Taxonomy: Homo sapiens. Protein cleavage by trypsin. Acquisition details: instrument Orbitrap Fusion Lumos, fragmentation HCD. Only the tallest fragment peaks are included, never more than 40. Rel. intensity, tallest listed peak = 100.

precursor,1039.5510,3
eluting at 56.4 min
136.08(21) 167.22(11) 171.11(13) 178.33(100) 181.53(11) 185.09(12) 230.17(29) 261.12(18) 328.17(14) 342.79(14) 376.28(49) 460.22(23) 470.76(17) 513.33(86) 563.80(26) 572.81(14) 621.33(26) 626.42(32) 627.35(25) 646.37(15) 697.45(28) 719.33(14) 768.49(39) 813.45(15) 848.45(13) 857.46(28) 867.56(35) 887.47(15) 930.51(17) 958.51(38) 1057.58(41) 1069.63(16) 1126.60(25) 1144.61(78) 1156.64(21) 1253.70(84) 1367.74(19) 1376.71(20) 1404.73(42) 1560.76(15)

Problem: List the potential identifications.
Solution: SSK[TMT6plex]GGPGSAVSPYPTFNPSSDVAALHK[TMT6plex] [0.99]

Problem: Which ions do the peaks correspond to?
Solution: 376.28 (y1), 513.33 (y2), 626.42 (y3), 697.45 (y4), 768.49 (y5), 867.56 (y6), 1069.63 (y8), 1156.64 (y9), 1253.70 (y10), 627.35 (y10²⁺), 1367.74 (y11), 646.37 (b5), 887.47 (b8), 958.51 (b9), 1057.58 (b10), 1144.61 (b11), 572.81 (b11²⁺), 621.33 (b12²⁺), 1404.73 (b13), 848.45 (y14-NH3²⁺), 470.76 (b9-H2O²⁺), 1126.60 (b11-H2O), 563.80 (b11-H2O²⁺), 171.11 (internal AV), 185.09 (internal SP), 261.12 (internal PY), 460.22 (internal PTFN), 136.08 (Y immonium), 230.17 (cleaved tag)

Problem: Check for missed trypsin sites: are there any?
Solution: The number of missed sites is 1: after K3.

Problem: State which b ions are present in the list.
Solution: b5, b8, b9, b10, b11, b12 and b13.